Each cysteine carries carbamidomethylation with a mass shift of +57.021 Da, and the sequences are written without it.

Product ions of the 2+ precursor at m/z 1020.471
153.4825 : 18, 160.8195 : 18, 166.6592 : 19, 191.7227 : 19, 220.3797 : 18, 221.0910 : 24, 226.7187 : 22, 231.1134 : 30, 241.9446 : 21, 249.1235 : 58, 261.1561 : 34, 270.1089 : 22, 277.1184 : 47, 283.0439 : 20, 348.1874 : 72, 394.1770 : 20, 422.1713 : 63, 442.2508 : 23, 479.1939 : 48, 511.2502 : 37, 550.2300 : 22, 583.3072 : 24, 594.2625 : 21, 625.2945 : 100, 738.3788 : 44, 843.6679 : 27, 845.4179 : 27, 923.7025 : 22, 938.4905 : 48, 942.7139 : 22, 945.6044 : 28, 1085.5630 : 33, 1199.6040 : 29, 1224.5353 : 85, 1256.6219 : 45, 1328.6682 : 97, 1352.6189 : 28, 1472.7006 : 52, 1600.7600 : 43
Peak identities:
ion	m/z
y2	261.1561
y3	348.1874
y4	511.2502
y5	625.2945
y6	738.3788
y8	938.4905
y9	1085.5630
y10	1199.6040
y11	1256.6219
y13	1472.7006
y15	1600.7600
b2	277.1184
b3-H2O	422.1713
b4-H2O	479.1939
b5-H2O	550.2300
a2	249.1235
internal-YG	221.0910
Peptide matches:
- EFYGASEGNFSLINYSNK, probability 99%
Modifications: none; Calculated mass: 2038.9272 Da; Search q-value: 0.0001; Protein: long-chain-fatty-acid--CoA ligase (LOC115587047, A0A671VXI1); Position in protein: 352-369; Protein's organism: Sparus aurata; Measured neutral mass: 2038.927 Da; Stretches of unproven order: E1-F2, G4-A5, S6-E7, S11-L12, N17-K18

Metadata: The specimen is from Sparus aurata. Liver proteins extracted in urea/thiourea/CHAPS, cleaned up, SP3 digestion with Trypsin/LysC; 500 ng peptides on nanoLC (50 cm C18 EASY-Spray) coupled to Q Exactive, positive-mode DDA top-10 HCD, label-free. Sample details: material: liver; trial: overcrowding; time: 54 days. Protein digestion was performed with trypsin. The measurements were made on Q Exactive.